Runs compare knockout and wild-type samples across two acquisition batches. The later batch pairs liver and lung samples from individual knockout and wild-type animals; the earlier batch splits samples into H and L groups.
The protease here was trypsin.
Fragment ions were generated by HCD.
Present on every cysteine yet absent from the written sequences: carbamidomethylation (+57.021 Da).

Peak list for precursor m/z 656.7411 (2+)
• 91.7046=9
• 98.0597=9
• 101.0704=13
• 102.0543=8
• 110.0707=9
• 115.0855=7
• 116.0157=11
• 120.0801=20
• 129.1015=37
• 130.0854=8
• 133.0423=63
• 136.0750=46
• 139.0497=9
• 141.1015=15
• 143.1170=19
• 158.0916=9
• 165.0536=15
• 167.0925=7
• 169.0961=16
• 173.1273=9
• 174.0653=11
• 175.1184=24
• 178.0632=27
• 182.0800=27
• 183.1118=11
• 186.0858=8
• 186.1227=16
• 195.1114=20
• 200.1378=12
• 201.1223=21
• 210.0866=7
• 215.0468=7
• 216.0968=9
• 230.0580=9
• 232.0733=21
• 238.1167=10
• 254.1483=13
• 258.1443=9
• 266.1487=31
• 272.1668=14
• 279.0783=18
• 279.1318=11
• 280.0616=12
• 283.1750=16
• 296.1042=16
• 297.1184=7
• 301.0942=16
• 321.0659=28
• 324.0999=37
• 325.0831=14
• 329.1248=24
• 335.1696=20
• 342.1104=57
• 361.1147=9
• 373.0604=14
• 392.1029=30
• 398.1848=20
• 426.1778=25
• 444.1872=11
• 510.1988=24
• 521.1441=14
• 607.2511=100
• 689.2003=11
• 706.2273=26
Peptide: CCAEANPPACY - 99%
Mods: only the fixed ones | Formula: C52H77N15O19S3 | Calculated mass: 1311.4682 Da | Precursor error: -0.4 ppm | Explained intensity: 46% | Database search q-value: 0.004 | Stretches of unproven order: A5-N6, P8-A9
Labelled peaks:
* 102.05 = E immonium
* 133.04 = a1
* 136.08 = Y immonium
* 182.08 = y1
* 266.15 = int PPA
* 321.07 = b2
* 324.10 = y2-H2O
* 329.12 = int PAC
* 342.11 = y2
* 361.11 = int CAE
* 392.10 = b3
* 426.18 = int PPAC
* 510.20 = y4
* 521.14 = b4
* 607.25 = y5
* 689.20 = b6-NH3
* 706.23 = b6